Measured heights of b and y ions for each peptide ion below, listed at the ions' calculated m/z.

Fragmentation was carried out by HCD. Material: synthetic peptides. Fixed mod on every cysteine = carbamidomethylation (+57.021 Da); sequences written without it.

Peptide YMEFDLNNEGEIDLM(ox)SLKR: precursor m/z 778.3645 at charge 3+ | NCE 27
175.119 12 y1
295.111 45 b2
424.154 25 b3
496.284 6 y8++
503.330 3 y4
589.316 4 y10++
650.365 4 y5
710.859 9 y12++
763.449 6 y6
767.880 32 y13++
824.422 28 y14++
878.476 11 y7
881.936 38 y15++
955.470 64 y16++
991.560 9 y8
1019.991 100 y17++
1085.511 15 y18++
1177.625 11 y10
1534.753 4 y13

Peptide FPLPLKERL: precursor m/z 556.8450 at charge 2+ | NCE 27
132.102 4 y1
245.128 35 b2
288.203 4 y2
358.213 19 b3
378.242 23 y6++
417.246 4 y3
434.784 17 y7++
483.311 37 y8++
491.298 3 b8++
545.341 5 y4
658.425 3 y5
755.477 100 y6
868.561 27 y7
965.614 7 y8

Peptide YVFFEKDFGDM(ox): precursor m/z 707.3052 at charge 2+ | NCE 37
166.053 100 y1
263.139 74 b2
281.080 24 y2
338.102 27 y3
410.207 11 b3
485.170 27 y4
600.197 16 y5
728.292 27 y6
857.335 18 y7
1004.403 15 y8
1151.471 15 y9

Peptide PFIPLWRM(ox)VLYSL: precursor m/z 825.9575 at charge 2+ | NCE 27
219.134 6 y2
245.128 100 b2
358.213 46 b3
382.197 8 y3
455.265 5 b4
578.820 17 b9++
635.362 16 b10++
647.355 10 y10++
703.897 8 y11++
1083.566 6 y8
1156.634 8 b9
1269.718 17 b10
1293.702 71 y10
1406.786 8 y11

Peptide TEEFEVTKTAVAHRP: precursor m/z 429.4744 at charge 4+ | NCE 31
116.071 13 y1
205.119 16 y3++
231.098 34 b2
240.638 18 y4++
272.172 18 y2
290.172 14 y5++
325.690 6 y6++
360.140 9 b3
360.549 8 y10+++
376.214 15 y7++
403.563 5 y11+++
409.231 53 y3
440.262 30 y8++
452.586 10 y12+++
480.268 100 y4
490.785 57 y9++
540.320 43 y10++
579.336 44 y5
604.841 49 y11++
650.373 41 y6
678.375 26 y12++
751.421 72 y7
879.516 14 y8
980.564 12 y9

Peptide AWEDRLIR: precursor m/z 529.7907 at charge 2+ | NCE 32
175.119 69 y1
258.124 38 b2
279.198 100 y4++
288.203 5 y2
336.711 49 y5++
386.193 1 b6++
387.166 2 b3
401.233 6 y6++
401.287 9 y3
494.272 9 y7++
502.193 3 b4
557.388 4 y4
658.294 10 b5
672.415 2 y5
771.378 17 b6
801.458 3 y6
884.462 34 b7

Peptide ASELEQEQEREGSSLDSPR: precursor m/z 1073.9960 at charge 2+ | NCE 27
175.119 7 y1
272.172 7 y2
359.204 100 y3
552.276 5 y10++
680.826 9 y12++
745.348 4 y13++
809.377 12 y14++
818.400 9 y8
930.440 10 y16++
1044.448 6 b9
1103.544 8 y10
1329.592 5 b11
1473.645 5 b13
1788.788 63 b16

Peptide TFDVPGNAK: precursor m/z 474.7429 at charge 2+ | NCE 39
147.113 42 y1
195.111 5 y4++
218.150 10 y2
249.123 18 b2
332.193 10 y3
364.150 28 b3
389.214 15 y4
486.267 100 y5
585.336 13 y6
700.362 10 y7

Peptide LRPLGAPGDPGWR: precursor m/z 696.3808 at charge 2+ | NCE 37
175.119 10 y1
270.192 7 b2
361.198 1 y2
392.690 1 y7++
418.220 1 y3
480.329 1 b4
513.262 1 y10++
515.273 100 y4
516.285 19 b11++
537.351 1 b5
561.788 1 y11++
639.839 1 y12++
687.321 1 y6
762.462 1 b8
784.374 2 y7
877.489 51 b9
912.432 2 y9
1025.516 1 y10
1031.563 2 b11
1122.569 5 y11